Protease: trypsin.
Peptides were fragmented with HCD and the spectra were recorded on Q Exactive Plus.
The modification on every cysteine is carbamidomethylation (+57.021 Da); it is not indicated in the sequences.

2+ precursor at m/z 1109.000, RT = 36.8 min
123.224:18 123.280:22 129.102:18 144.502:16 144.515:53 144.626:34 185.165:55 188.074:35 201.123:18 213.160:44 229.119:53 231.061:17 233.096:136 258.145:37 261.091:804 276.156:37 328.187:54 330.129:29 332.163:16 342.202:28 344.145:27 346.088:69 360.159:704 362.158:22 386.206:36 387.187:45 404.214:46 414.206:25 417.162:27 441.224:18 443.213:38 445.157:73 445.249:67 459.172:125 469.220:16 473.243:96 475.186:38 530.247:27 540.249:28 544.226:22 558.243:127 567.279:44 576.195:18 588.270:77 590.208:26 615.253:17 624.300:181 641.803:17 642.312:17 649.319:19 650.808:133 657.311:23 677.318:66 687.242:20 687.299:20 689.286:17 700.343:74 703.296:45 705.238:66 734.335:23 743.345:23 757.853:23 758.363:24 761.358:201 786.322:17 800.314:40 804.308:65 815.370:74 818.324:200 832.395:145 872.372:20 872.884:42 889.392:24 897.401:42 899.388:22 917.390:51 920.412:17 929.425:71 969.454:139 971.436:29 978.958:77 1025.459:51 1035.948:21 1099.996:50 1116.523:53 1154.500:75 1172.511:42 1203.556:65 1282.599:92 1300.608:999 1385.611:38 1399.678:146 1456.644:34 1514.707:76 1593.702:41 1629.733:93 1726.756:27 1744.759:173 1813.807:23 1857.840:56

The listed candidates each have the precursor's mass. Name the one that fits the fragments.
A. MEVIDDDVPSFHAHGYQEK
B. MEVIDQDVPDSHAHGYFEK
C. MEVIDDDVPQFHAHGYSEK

Candidate A. The b and y ion matches total 33 for A, 14 for B and 24 for C.

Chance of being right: 99%
Peaks accounted for:
y1-18	129.102
internal VI-28	185.165
internal EV-28	201.123
internal VI	213.160
internal EV	229.119
internal DD	231.061
a2	233.096
y2-18	258.145
b2	261.091
y2	276.156
internal VID	328.187
internal DDV	330.129
a3	332.163
internal EVI	342.202
internal IDD	344.145
internal DDD	346.088
b3	360.159
y3-18	386.206
y3-17	387.187
y3	404.214
internal VIDD	443.213
internal DDDV	445.157
a4	445.249
internal IDDD	459.172
internal PSFH	469.220
b4	473.243
y4	567.279
b5	588.270
y5	624.300
y11-18(2+)	641.803
y11(2+)	650.808
internal PSFHAH	677.318
y12(2+)	700.343
b6	703.296
y6-18	743.345
y13(2+)	757.853
y6	761.358
b7-18	800.314
y14(2+)	815.370
b7	818.324
y7	832.395
y15(2+)	872.884
a8	889.392
b8-18	899.388
b8	917.390
y16-18(2+)	920.412
y16(2+)	929.425
y8	969.454
y17(2+)	978.958
b18(2+)	1035.948
precursor-18(2+)	1099.996
y9	1116.523
y10	1203.556
y11-18	1282.599
y11	1300.608
b12	1385.611
y12	1399.678
b13	1456.644
y13	1514.707
b14	1593.702
y14	1629.733
y15-18	1726.756
y15	1744.759
y16	1857.840